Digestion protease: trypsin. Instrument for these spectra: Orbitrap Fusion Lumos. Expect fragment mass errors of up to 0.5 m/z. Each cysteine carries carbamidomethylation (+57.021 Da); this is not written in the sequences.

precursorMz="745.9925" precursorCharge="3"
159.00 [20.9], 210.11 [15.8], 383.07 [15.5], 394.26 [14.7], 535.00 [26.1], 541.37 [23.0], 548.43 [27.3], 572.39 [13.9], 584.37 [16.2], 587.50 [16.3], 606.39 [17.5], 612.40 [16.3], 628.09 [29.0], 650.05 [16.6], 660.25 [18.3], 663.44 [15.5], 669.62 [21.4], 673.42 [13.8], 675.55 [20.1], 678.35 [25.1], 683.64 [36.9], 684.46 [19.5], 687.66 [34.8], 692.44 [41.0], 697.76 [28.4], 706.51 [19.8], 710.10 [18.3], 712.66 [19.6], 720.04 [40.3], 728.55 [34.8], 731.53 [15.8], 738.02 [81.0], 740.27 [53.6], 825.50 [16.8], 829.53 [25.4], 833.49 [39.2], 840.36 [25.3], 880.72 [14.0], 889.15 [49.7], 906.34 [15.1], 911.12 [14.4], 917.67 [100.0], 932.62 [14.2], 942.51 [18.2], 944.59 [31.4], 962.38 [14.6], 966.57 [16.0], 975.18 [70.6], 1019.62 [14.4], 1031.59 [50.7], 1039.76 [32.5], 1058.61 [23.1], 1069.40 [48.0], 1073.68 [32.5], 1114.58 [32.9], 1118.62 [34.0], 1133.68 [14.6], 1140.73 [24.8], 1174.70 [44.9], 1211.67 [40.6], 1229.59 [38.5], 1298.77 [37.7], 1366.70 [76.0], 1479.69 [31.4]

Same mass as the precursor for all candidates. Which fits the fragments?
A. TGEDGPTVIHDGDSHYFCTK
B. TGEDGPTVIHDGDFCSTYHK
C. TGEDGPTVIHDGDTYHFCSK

Candidate C. Tally of matched b and y ions: 13 for A, 14 for B and 16 for C.

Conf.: 0.99
Marked peaks: 159.00 b2, 394.26 y3, 541.37 y4, 612.40 y16^3, 678.35 y5, 683.64 y11^2, 712.66 y19^3, 731.53 y12-H2O^2, 840.36 y14^2, 889.15 y15^2, 917.67 y16^2, 942.51 y7, 975.18 y17^2, 1039.76 y18^2, 1114.58 y9, 1229.59 y10, 1366.70 y11, 1479.69 y12